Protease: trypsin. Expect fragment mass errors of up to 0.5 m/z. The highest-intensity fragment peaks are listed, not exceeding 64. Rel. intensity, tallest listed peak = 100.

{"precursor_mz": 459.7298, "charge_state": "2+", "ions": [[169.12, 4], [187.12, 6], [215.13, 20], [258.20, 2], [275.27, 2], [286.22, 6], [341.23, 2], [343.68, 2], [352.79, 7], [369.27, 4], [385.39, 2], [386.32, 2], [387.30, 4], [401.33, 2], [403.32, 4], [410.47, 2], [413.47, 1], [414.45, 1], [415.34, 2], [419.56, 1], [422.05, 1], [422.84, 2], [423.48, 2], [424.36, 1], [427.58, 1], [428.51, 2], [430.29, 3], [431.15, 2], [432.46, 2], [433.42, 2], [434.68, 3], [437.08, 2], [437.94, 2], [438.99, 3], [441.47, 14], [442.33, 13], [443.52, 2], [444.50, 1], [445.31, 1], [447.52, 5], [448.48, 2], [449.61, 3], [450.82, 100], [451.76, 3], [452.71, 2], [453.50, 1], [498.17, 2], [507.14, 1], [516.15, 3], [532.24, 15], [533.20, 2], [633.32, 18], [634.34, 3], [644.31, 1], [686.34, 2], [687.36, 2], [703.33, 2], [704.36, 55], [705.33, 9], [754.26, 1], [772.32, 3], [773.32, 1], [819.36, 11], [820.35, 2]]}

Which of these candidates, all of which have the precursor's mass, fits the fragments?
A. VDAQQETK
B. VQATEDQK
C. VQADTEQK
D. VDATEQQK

Answer: D
The number of matched b and y ions is 9 for A, 5 for B, 6 for C and 14 for D.

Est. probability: 99%
Interpreted peaks:
mz,ion
450.82,prec-18^2
704.36,y6
215.13,b2
633.32,y5
532.24,y4
819.36,y7
705.33,y6+i
352.79,y6^2
286.22,b3
187.12,a2
403.32,y3
369.27,b4-18
387.30,b4
634.34,y5+i
516.15,b5
772.32,b7
533.20,y4+i
820.35,y7+i
773.32,b7+i